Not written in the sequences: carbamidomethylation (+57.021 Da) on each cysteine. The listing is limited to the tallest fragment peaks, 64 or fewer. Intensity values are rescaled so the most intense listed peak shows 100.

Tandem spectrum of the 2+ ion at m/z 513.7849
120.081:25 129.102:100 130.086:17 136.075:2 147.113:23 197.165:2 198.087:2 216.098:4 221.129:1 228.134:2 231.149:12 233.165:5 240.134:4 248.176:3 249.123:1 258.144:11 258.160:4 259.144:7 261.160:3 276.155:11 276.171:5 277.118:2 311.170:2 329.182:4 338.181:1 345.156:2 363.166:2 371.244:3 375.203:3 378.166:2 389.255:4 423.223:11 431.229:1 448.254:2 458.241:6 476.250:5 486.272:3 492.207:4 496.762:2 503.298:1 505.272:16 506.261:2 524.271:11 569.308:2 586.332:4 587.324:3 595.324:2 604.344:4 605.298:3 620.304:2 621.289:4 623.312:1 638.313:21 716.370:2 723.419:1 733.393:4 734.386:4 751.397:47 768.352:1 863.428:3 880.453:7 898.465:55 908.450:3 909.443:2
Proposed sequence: KFINTFEK (0.99)
Molecular formula: C49H75N11O13
Calculated monoisotopic mass: 1025.5546 Da
Mass error: +0.6 ppm
Backbone bonds with an ion: 7 of 7
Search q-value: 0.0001
Measured neutral mass: 1025.555 Da
Stretches of unproven order: none
Assignments: 120.08 (imm. F) | 129.10 (y1-H2O) | 130.09 (y1-NH3) | 147.11 (y1) | 198.09 (NT-H2O internal) | 216.10 (NT internal) | 221.13 (TF-CO internal) | 228.13 (IN internal) | 233.17 (FI-CO internal) | 248.18 (a2) | 249.12 (TF internal) | 258.14 (y2-H2O) | 258.16 (b2-H2O) | 259.14 (b2-NH3) | 261.16 (FI internal) | 276.16 (y2) | 276.17 (b2) | 277.12 (FE internal) | 311.17 (INT-H2O internal) | 329.18 (INT internal) | 345.16 (NTF-H2O internal) | 363.17 (NTF internal) | 371.24 (b3-H2O) | 375.20 (FIN internal) | 378.17 (TFE internal) | 389.26 (b3) | 423.22 (y3) | 476.25 (FINT internal) | 486.27 (b4-NH3) | 492.21 (NTFE internal) | 503.30 (b4) | 505.27 (prec-NH3^2+) | 506.26 (y4-H2O) | 524.27 (y4) | 586.33 (b5-H2O) | 587.32 (b5-NH3) | 604.34 (b5) | 620.30 (y5-H2O) | 621.29 (y5-NH3) | 638.31 (y5) | 734.39 (b6-NH3) | 751.40 (y6) | 863.43 (b7-NH3) | 880.45 (b7) | 898.47 (y7)

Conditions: Source species: Entamoeba histolytica HM-1:IMSS. Sample conditions: strain: HM-1:IMSS; material: trophozoites; genotype: HA-EhRacM overexpression; treatment: DSP crosslinking; medium: BIS medium; extract: anti-HA co-immunoprecipitation eluate. Digestion enzyme: trypsin. Mass spectrometer: Orbitrap Fusion Lumos.